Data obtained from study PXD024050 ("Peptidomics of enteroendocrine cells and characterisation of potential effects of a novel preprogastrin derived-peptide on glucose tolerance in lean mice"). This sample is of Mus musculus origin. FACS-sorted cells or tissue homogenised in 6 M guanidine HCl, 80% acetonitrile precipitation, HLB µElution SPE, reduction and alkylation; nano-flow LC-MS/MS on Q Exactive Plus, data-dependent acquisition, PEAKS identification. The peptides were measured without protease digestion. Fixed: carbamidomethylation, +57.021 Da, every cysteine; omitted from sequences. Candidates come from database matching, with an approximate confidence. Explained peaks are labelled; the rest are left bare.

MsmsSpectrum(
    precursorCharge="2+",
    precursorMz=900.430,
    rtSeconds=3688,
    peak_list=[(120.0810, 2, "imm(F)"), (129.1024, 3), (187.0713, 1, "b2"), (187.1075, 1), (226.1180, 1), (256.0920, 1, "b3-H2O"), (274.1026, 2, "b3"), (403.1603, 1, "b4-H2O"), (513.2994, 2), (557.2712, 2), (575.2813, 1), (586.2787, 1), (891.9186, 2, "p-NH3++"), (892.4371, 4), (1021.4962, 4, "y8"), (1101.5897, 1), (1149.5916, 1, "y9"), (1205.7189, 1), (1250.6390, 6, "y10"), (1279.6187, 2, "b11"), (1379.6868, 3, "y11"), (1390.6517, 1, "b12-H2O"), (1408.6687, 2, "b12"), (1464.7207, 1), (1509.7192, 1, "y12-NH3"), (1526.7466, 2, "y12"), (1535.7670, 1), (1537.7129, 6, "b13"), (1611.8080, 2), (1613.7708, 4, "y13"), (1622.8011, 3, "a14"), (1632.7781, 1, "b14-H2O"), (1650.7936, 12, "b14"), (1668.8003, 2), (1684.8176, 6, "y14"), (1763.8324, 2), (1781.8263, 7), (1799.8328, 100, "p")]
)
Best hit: DASFETKESRKEELM
Reliability: 99%
Other contenders: none
PTMs: none | Chemical formula: C75H122N20O29S | Matched intensity: 84% | Bond coverage: 11 of 14 | Source protein: Destrin (Dstn, Q9R0P5) | Stretches of unproven order: E8-K11